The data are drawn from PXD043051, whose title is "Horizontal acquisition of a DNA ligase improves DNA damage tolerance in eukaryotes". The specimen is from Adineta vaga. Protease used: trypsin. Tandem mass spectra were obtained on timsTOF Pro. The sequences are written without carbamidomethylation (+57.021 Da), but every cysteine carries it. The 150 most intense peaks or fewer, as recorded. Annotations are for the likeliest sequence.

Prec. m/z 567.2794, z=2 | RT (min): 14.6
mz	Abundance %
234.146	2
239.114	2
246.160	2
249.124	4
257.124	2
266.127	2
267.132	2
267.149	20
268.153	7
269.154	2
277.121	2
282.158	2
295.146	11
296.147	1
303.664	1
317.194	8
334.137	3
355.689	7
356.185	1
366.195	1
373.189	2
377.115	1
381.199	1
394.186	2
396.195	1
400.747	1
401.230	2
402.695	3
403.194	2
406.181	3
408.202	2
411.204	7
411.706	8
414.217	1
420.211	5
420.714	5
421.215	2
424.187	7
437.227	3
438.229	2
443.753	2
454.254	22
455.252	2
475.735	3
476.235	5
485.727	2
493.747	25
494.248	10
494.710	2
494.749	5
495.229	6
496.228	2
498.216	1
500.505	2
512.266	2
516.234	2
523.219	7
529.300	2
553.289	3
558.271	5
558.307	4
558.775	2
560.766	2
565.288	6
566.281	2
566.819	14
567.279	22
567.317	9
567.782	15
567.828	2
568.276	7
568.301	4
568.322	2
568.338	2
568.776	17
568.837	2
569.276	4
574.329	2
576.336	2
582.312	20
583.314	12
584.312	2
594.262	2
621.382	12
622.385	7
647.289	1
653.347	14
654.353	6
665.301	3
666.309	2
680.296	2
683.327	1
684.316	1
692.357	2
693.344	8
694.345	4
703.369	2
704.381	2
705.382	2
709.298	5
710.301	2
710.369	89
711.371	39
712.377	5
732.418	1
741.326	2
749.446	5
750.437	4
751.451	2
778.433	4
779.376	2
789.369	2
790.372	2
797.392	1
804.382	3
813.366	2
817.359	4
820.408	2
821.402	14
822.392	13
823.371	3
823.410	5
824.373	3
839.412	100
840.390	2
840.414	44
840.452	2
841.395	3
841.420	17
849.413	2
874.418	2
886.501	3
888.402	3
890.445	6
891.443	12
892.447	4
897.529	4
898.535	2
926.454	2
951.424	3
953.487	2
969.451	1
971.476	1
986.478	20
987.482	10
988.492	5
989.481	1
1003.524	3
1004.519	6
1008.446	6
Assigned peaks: 246.160 [y2], 317.194 [y3], 454.254 [y4], 582.312 [y5], 653.347 [y6], 710.369 [y7], 355.689 [y7^2], 839.412 [y8], 420.211 [y8^2], 986.478 [y9], 493.747 [y9^2], 295.146 [b2], 424.187 [b3], 680.296 [b6], 817.359 [b7], 888.402 [b8], 437.227 [y4-17], 565.288 [y5-17], 693.344 [y7-17], 821.402 [y8-18], 822.392 [y8-17], 411.204 [y8-18^2], 969.451 [y9-17], 406.181 [b3-18], 267.149 [a2], 396.195 [a3], 789.369 [a7], 558.271 [precursor-18^2], 567.279 [precursor^2], 249.124 [int(FE-28)], 257.124 [int(GAQ)], 266.127 [int(QH)], 277.121 [int(FE)], 394.186 [int(GAQH)], 408.202 [int(AQHA)], 268.153 [a2+i], 269.154 [a2+2i], 296.147 [b2+i], 420.714 [y8^2+i], 421.215 [y8^2+2i], 438.229 [y4-17+i], 494.248 [y9^2+i], 494.749 [y9^2+2i], 558.775 [precursor-18^2+i], 567.782 [precursor^2+i], 583.314 [y5+i], 584.312 [y5+2i], 654.353 [y6+i], 694.345 [y7-17+i], 711.371 [y7+i], 712.377 [y7+2i], 790.372 [a7+i], 840.414 [y8+i], 841.420 [y8+2i], 987.482 [y9+i], 988.492 [y9+2i]
Best hit: FFEGAQHAAR
Conf.: very high
Modified residues: none | Calculated mass: 1132.5414 Da | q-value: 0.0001 | Observed mass: 1132.544 Da | Order taken from the database: A9-R10